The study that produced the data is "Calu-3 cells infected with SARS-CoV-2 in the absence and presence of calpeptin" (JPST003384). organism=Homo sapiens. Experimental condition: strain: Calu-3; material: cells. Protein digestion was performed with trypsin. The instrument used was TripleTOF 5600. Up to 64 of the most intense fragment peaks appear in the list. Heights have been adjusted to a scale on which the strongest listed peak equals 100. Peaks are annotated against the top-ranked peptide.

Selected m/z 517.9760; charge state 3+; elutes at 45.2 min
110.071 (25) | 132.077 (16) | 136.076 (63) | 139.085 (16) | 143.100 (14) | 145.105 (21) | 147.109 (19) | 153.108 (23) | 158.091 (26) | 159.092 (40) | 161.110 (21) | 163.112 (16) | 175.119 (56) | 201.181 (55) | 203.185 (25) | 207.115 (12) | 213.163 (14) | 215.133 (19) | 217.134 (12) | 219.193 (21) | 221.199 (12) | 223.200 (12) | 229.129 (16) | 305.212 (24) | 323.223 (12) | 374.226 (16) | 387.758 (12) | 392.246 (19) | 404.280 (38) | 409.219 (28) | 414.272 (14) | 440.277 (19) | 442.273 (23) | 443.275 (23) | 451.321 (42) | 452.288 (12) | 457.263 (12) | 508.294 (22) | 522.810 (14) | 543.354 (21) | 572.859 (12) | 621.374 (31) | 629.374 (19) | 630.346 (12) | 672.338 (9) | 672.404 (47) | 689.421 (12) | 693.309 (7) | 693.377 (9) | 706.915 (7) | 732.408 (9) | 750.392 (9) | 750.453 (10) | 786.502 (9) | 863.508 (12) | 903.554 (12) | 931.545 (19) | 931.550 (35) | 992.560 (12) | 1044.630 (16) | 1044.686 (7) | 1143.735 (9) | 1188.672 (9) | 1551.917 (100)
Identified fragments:
- y1 +R, 175.119
- y3 +YA, 409.219
- y4 +V, 508.294
- y5 +L, 621.374
- y7 +LE, 863.508
- y8 +E, 992.560
- b1 +(+304.21)-V, 404.280
- b3 +RE, 689.421
- b5 +LE, 931.550
- b6 +L, 1044.630
- y1-NH3, 158.091
- y2-NH3, 229.129
- y6-H2O, 732.408
- b2-NH3, 543.354
- b3-NH3, 672.404
- a5, 903.554
- precursor, 1551.917
- imm. Y, 136.076
- cleaved tag, 305.212
Putative peptide: (+304.21)-VRELELVYAR (99%)
Theoretical neutral mass: 1550.9087 Da
Error: -1.6 ppm
Matched intensity: 43%
Backbone bonds with an ion: 7 of 9
Protein's organism: Homo sapiens